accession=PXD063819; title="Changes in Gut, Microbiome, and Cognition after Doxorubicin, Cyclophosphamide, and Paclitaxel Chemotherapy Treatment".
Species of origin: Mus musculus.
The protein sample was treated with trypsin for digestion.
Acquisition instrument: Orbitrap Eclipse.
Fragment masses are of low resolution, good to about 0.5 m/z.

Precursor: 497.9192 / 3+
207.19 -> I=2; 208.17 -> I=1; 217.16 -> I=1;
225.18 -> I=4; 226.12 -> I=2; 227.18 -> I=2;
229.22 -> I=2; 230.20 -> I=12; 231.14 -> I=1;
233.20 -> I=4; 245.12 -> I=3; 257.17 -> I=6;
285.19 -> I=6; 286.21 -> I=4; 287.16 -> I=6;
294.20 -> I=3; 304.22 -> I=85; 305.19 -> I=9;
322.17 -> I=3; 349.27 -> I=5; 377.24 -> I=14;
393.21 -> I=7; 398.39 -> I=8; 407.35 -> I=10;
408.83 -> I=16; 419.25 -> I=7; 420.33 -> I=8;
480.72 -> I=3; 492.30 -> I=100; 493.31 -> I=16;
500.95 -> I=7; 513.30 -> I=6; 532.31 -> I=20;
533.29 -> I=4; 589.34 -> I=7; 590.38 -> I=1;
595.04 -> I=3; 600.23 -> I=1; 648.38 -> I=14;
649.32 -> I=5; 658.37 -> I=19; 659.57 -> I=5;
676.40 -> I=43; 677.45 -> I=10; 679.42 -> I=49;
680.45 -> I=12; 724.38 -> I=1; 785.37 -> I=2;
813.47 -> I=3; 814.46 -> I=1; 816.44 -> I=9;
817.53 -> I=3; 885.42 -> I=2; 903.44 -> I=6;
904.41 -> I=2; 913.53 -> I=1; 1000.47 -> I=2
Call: [TMT6plex]-FDPSHFLDER
Assignment confidence: 0.99
Modified residues: a TMT 6/10/11-plex tag on the N-terminus | Molecular formula: C65[13C]4H99N16[15N]O20 | Theoretical neutral mass: 1490.7357 Da | Precursor mass error: +0.1 ppm | Taxon: Mus musculus | Observed mass: 1490.736 Da | Order not fixed by the main ion series: E9-R10
Peak labels:
304.22: y2 +ER
419.25: y3 +D
532.31: y4 +L
679.42: y5 +F
816.44: y6 +H
408.83: y6++
903.44: y7 +S
1000.47: y8 +P
500.95: y8++
377.24: b1 +[TMT6plex]-F
492.30: b2 +D
589.34: b3 +P
676.40: b4 +S
813.47: b5 +H
407.35: b5++
480.72: b6++ +F
595.04: b8++ +LD
287.16: y2-NH3
658.37: b4-H2O
398.39: b5-H2O++
349.27: a1
648.38: a4
493.31: b2 isotope
533.29: y4 isotope
590.38: b3 isotope
677.45: b4 isotope
680.45: y5 isotope
814.46: b5 isotope
817.53: y6 isotope
904.41: y7 isotope